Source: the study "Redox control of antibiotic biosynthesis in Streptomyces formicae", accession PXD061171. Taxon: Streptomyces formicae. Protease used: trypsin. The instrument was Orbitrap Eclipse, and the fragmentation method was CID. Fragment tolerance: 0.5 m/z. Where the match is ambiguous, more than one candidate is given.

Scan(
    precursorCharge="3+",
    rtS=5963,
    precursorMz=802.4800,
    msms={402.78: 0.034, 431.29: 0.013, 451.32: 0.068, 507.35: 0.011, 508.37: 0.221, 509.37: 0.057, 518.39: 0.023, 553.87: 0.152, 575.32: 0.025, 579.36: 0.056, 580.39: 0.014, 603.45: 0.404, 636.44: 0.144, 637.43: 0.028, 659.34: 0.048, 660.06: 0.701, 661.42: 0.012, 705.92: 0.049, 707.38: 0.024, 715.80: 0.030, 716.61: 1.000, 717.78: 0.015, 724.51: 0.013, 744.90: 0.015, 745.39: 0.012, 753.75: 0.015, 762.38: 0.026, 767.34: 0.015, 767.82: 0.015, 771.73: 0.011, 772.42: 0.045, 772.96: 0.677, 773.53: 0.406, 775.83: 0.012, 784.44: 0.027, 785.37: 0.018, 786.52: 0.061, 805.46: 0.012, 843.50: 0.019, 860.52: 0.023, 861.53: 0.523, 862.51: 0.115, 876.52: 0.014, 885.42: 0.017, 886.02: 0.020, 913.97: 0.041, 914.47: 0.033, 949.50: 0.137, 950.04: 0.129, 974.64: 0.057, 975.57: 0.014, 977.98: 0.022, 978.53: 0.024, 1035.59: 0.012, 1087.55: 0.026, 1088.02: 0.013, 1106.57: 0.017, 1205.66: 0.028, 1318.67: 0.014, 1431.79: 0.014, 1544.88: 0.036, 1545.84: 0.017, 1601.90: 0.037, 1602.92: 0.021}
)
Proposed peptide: [TMTpro]-ADTGATTLAVLLIGPAGAGK[TMTpro]
Confidence in the match: high, 99%
Next best: none found
Modifications: a TMTpro tag on the N-terminus and a TMTpro tag on K20
Matched intensity: 80%
Backbone bonds with an ion: 11 of 19
Species: Streptomyces formicae
Order taken from the database: A1-L8, P15-A16
Marked peaks: 402.78 = y6^2, 451.32 = y1, 508.37 = y2, 509.37 = y2 isotope, 553.87 = b9^2, 575.32 = b3-NH3, 579.36 = y3, 580.39 = y3 isotope, 603.45 = b10^2, 636.44 = y4, 637.43 = y4 isotope, 660.06 = b11^2, 716.61 = b12^2, 772.96 = b13^2, 786.52 = y6-H2O, 861.53 = y7, 862.51 = y7 isotope, 913.97 = b17^2, 950.04 = b18^2, 974.64 = y8, 975.57 = y8 isotope, 978.53 = b19^2, 1035.59 = b8, 1087.55 = y9, 1106.57 = b9, 1205.66 = b10, 1544.88 = b13, 1545.84 = b13 isotope, 1601.90 = b14, 1602.92 = b14 isotope